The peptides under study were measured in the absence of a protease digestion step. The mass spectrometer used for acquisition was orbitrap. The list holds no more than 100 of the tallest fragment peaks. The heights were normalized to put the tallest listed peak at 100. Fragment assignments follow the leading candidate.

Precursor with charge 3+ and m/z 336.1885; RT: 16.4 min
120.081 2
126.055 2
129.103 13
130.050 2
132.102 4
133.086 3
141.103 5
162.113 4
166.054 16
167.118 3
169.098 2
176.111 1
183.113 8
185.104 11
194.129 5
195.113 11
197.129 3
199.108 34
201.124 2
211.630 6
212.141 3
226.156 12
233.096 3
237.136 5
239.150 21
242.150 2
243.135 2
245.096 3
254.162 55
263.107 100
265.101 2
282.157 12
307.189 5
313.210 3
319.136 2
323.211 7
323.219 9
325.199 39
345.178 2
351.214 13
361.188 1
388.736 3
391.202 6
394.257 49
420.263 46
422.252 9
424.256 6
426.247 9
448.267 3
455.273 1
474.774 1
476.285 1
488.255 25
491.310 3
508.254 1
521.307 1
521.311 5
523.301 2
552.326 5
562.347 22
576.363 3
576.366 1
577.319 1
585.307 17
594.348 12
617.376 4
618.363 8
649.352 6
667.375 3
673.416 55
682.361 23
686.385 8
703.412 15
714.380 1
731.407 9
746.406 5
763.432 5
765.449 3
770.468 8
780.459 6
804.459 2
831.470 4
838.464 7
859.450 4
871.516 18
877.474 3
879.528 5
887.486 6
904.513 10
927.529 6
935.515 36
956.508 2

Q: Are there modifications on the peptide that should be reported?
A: Affirmative: oxidation on M9.

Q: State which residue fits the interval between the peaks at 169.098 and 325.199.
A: The residue matching the gap of 156.101 is arginine (R), residue mass 156.101.

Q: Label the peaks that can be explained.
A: 166.05 is y1, 263.11 is y2, 391.20 is y3, 488.26 is y4, 585.31 is y5, 682.36 is y6, 838.46 is y7, 935.52 is y8, 169.10 is b2, 325.20 is b3, 422.25 is b4, 211.63 is b4^2, 199.11 is y2-CH4SO, 245.10 is y2-H2O, 424.26 is y4-CH4SO, 521.31 is y5-CH4SO, 618.36 is y6-CH4SO, 871.52 is y8-CH4SO, 307.19 is b3-H2O, 141.10 is a2, 394.26 is a4, 323.21 is internal PPK, 351.21 is internal PRP, 420.26 is internal PPPK, 448.27 is internal PRPP, 673.42 is internal PRPPPK

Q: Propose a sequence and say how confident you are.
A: {"APRPPPKPM(ox)": "99%"}

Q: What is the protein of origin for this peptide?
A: Putative ribosomal protein eS26-like (RPS26P11, Q5JNZ5), residues 107 to 115; it is shared, with other genes numbering 1.

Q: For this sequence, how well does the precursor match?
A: m/z calculated: 336.1883. Resulting error: +0.7 ppm.

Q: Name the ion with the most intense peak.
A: m/z: 263.107 | Ion: y2 | Description: the last 2 residues (PM), charge 1+